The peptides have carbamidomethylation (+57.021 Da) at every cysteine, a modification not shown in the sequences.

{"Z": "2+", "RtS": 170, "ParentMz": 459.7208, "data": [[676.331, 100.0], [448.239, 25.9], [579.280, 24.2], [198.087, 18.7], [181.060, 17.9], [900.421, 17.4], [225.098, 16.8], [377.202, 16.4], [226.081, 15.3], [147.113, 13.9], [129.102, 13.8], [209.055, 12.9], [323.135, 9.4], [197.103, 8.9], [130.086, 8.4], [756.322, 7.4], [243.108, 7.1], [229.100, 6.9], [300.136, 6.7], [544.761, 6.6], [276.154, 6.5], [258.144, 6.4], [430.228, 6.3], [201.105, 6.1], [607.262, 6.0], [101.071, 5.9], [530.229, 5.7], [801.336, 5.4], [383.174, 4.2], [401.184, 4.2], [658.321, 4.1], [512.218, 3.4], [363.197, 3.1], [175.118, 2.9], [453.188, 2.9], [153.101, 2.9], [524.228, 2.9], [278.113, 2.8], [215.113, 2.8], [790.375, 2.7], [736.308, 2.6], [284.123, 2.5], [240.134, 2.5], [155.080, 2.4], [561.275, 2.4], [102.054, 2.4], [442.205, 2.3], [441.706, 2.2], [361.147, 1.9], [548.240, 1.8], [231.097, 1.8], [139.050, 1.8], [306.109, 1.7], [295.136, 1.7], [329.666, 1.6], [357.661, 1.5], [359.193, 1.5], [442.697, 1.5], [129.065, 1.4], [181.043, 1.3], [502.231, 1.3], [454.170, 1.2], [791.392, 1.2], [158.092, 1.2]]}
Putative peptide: QNPMATEK 99%
Modified residues: none
Molecular formula: C37H63N11O14S
Monoisotopic mass: 917.4277 Da
Error: -0.7 ppm
Share of listed intensity explained: 68%
Bonds covered: 7 of 7
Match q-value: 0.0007
Peaks accounted for: {"147.113": "y1 +K", "276.154": "y2 +E", "377.202": "y3 +T", "448.239": "y4 +A", "579.280": "y5 +M", "676.331": "y6 +P", "790.375": "y7 +N", "243.108": "b2 +QN", "129.102": "y1-H2O", "130.086": "y1-NH3", "258.144": "y2-H2O", "359.193": "y3-H2O", "430.228": "y4-H2O", "561.275": "y5-H2O", "658.321": "y6-H2O", "329.666": "y6-H2O 2+", "225.098": "b2-H2O", "226.081": "b2-NH3", "323.135": "b3-NH3", "453.188": "b4-H2O", "454.170": "b4-NH3", "524.228": "b5-H2O", "101.071": "a1", "215.113": "a2", "201.105": "int(PM-CO)", "229.100": "int(PM)", "231.097": "int(TE)", "300.136": "int(PMA)", "401.184": "int(PMAT)", "530.229": "int(PMATE)", "102.054": "imm(E)"}

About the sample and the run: Enzyme: trypsin. Instrument | Orbitrap Fusion Lumos.